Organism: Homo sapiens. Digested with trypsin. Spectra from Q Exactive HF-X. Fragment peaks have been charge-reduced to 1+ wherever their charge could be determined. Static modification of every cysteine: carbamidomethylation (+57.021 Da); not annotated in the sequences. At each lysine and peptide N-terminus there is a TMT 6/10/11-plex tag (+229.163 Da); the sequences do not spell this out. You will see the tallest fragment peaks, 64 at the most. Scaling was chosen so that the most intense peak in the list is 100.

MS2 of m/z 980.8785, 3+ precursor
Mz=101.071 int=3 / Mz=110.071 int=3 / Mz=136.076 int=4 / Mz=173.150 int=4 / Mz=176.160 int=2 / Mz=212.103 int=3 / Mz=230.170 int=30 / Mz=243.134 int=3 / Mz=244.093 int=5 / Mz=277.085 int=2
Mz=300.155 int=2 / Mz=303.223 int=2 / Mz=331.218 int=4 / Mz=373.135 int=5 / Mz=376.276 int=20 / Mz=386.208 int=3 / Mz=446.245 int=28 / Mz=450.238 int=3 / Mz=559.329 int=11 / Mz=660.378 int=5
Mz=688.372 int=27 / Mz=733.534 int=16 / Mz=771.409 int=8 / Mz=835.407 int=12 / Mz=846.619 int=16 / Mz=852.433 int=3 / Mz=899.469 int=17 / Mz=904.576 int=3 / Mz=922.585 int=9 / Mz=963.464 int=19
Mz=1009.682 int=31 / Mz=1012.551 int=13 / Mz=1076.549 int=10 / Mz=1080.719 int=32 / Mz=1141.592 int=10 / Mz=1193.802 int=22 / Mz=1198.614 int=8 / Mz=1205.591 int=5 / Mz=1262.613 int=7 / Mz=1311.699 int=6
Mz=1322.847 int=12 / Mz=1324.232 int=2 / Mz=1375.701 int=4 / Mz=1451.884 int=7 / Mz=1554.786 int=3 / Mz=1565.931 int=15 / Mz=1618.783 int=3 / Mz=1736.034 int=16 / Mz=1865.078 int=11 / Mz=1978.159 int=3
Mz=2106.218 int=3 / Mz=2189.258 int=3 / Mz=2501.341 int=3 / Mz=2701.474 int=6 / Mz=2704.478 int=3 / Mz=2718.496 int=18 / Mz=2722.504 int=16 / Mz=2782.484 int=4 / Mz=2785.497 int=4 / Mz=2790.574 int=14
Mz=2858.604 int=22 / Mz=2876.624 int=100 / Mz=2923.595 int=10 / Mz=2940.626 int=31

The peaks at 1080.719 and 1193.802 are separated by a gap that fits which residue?
Delta = 113.083; match: leucine or isoleucine (L/I) (residue mass 113.084).

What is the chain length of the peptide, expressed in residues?
Its length is 19 residues.

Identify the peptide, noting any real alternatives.
TDLEM(+15.99)QIEGLNEELAYLKK (99%)

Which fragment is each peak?
101.071 imm Q | 136.076 imm Y | 230.170 tag ion | 243.134 internal LE | 244.093 internal NE | 277.085 internal EM(+15.99) | 300.155 internal IEG | 303.223 a1 | 331.218 b1 | 373.135 internal NEE | 376.276 y1 | 446.245 b2 | 559.329 b3 | 660.378 a4 | 688.372 b4 | 733.534 y2 | 771.409 b5-CH4SO | 835.407 b5 | 846.619 y3 | 899.469 b6-CH4SO | 963.464 b6 | 1009.682 y4 | 1012.551 b7-CH4SO | 1076.549 b7 | 1080.719 y5 | 1141.592 b8-CH4SO | 1193.802 y6 | 1198.614 b9-CH4SO | 1205.591 b8 | 1262.613 b9 | 1311.699 b10-CH4SO | 1322.847 y7 | 1375.701 b10 | 1451.884 y8 | 1554.786 b12-CH4SO | 1565.931 y9 | 1618.783 b12 | 1736.034 y11 | 1865.078 y12 | 1978.159 y13 | 2106.218 y14 | 2189.258 y15-CH4SO | 2501.341 b18-CH4SO | 2940.626 precursor

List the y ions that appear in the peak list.
y1, y2, y3, y4, y5, y6, y7, y8, y9, y11, y12, y13 and y14.

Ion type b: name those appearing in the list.
b1, b2, b3, b4, b5, b6, b7, b8, b9, b10 and b12.

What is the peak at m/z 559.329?
The signal at m/z 559.329 is annotated b3: the first 3 residues (TDL), charge 1+.